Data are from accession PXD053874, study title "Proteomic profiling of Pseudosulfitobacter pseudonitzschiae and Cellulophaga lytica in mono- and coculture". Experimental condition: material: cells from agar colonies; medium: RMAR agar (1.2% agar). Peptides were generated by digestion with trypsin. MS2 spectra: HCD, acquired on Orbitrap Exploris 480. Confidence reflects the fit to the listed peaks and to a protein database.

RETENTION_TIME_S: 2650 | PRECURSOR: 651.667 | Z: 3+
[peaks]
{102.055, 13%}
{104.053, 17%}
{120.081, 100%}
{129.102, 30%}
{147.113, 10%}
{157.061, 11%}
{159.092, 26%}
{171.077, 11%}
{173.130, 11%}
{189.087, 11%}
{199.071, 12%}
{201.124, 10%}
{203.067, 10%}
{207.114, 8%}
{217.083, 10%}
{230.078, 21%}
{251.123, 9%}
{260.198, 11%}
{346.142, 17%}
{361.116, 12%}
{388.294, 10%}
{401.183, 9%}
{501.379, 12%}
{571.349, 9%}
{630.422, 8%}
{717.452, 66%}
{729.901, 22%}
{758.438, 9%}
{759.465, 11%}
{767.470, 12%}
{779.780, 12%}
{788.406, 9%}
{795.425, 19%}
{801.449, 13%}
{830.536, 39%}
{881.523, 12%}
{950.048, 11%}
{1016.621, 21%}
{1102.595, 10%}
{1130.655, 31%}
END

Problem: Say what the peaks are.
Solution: 147.113: y(1); 260.198: y(2); 388.294: y(3); 501.379: y(4); 630.422: y(5); 717.452: y(6); 830.536: y(7); 1016.621: y(8); 1130.655: y(9); 729.901: y(12)²⁺; 795.425: y(13)²⁺; 217.083: b(2); 129.102: y(1)-H2O; 199.071: b(2)-H2O; 346.142: b(3)-H2O; 102.055: a(1); 189.087: a(2); 173.130: IS-CO internal; 201.124: IS internal; 230.078: DN internal; 361.116: MDN internal; 104.053: immonium M; 120.081: immonium F; 159.092: immonium W

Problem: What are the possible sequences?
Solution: ESFMDNVNWISELKLK 0.99

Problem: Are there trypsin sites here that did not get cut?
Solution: The chain stayed uncut after K14, which makes 1.

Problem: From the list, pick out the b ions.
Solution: b2.

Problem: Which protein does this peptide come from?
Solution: TonB-dependent receptor plug (Celly_0665, F0RB98, Cellulophaga lytica), residues 667 to 682.

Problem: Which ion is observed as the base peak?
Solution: The m/z 120.081 peak is immonium F, meaning the immonium ion of phenylalanine.